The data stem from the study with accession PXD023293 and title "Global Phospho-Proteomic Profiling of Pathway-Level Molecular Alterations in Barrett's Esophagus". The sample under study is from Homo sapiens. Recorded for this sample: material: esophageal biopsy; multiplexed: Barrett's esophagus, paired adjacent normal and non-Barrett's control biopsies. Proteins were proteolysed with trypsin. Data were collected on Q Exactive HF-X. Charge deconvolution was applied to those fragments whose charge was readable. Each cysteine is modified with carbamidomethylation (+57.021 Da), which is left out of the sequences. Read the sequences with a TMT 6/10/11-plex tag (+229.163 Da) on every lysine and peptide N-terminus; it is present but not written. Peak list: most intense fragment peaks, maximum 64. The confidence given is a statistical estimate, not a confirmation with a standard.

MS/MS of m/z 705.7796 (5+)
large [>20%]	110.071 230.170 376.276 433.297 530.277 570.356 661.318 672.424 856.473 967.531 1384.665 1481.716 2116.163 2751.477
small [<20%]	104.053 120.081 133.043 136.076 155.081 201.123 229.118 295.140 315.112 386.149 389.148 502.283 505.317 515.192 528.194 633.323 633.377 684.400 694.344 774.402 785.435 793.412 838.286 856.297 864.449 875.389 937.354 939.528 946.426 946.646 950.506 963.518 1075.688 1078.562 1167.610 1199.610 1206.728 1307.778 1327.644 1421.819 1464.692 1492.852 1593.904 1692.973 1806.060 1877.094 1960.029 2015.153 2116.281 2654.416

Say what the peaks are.
y(1) = 376.28; y(4) = 946.65; y(5) = 1075.69; y(6) = 1206.73; y(7) = 1307.78; y(8) = 1421.82; y(9) = 1492.85; y(10) = 1593.90; y(11) = 1692.97; y(12) = 1806.06; y(13) = 1877.09; y(20) = 2654.42; y(21) = 2751.48; b(3) = 530.28; b(4) = 661.32; b(5) = 774.40; a(3) = 502.28; a(4) = 633.32; int(PGEDE) = 528.19; imm. M = 104.05; imm. H = 110.07; intact tag = 230.17

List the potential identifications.
DGQMLPGEDEPLHALVTANTMENVKK (0.99)